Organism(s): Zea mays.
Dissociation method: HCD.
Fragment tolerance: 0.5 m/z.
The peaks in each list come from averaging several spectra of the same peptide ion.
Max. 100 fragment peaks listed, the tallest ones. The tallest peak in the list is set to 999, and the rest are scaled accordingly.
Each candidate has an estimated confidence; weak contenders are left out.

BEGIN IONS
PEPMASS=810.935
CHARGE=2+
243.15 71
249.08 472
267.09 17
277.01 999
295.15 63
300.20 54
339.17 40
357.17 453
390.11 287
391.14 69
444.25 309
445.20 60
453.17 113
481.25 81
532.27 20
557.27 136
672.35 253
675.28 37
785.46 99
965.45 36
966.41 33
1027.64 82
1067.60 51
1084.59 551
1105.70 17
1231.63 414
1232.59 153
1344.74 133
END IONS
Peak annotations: 243.15 y2-NH3; 249.08 a2; 277.01 b2; 339.17 y3-H2O; 357.17 y3; 390.11 b3; 391.14 b3 iso1; 444.25 y4; 445.20 y4 iso1; 557.27 y5; 672.35 y6; 785.46 y7; 1027.64 y9; 1067.60 y10-NH3; 1084.59 y10; 1231.63 y11; 1232.59 y11 iso1; 1344.74 y12
Likeliest peptide: FELFGQNIDLSPLK [99%]
Modifications: none
Formula: C76H117N17O22
Share of listed intensity explained: 91%
Backbone bonds with an ion: 9 of 13
Order not shown by the fragments: F1-E2, Q6-N7, P12-K14